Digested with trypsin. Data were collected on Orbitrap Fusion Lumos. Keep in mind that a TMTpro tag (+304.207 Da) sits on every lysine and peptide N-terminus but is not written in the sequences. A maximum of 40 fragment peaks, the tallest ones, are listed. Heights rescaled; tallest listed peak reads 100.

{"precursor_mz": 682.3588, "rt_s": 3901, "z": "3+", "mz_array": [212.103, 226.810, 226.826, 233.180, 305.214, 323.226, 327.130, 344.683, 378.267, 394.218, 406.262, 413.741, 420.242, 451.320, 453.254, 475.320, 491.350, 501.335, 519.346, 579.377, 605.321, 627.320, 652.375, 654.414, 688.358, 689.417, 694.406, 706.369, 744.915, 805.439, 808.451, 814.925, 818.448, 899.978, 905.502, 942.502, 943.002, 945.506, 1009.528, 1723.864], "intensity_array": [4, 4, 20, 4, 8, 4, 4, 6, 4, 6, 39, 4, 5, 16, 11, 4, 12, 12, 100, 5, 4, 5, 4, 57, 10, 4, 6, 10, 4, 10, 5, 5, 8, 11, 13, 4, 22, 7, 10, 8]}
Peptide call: N[+0.9840]GGATVFGMPNDQK - confident, 99%
Modified residues: deamidation on N1; Molecular formula: C76[13C]14H143N19[15N]4O28S; Calculated mass: 2044.0545 Da; Mass error: +0.0 ppm; Share of listed intensity explained: 24%; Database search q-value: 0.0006; From protein: 2-methylcitrate dehydratase (Bd2500, Q6MKA6); Protein's organism: Bdellovibrio bacteriovorus; Measured neutral mass: 2044.055 Da; Residues the ladder does not order: G2-A4, F7-G8
Annotated peaks: {"y1": 451.32, "y2": 579.38, "y3": 694.41, "y4": 808.45, "y5": 905.50, "y5++": 453.25, "b1": 420.24, "b4": 605.32, "b5": 706.37, "b6": 805.44, "b8": 1009.53, "b5-H2O": 688.36, "internal PND": 327.13, "cleaved tag": 305.21}